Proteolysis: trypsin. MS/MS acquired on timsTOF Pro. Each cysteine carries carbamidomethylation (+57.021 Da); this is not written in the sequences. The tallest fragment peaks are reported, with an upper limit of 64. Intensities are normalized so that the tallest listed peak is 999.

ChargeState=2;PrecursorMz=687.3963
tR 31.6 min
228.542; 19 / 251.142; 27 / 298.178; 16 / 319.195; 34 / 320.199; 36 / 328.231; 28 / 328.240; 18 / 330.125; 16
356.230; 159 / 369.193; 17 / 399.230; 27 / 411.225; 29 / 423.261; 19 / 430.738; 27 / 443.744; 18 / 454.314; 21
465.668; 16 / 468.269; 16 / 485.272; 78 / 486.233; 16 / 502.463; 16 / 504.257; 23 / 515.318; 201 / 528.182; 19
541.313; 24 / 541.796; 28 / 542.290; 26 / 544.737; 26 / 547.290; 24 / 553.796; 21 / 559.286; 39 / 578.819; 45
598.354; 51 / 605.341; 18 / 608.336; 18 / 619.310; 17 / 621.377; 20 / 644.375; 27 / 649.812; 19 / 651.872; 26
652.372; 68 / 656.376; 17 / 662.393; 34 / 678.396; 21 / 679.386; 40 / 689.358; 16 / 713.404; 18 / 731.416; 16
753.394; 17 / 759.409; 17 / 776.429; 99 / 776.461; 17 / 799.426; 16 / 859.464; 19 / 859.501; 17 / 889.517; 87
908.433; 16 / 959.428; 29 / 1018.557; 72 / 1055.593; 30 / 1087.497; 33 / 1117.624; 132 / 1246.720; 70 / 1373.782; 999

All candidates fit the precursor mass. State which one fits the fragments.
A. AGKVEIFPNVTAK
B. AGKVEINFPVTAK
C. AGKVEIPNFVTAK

Answer B: AGKVEINFPVTAK.

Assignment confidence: confident, 99%
Annotated peaks: 298.178 -> internal PVT | 319.195 -> y3 | 328.231 -> a4 | 356.230 -> b4 | 485.272 -> b5 | 515.318 -> y5 | 578.819 -> b11^2 | 598.354 -> b6 | 605.341 -> b12-18^2 | 644.375 -> y6-18 | 651.872 -> y12^2 | 662.393 -> y6 | 678.396 -> prec-18^2 | 759.409 -> y7-17 | 776.429 -> y7 | 859.464 -> b8 | 889.517 -> y8 | 1018.557 -> y9 | 1055.593 -> b10 | 1117.624 -> y10 | 1373.782 -> prec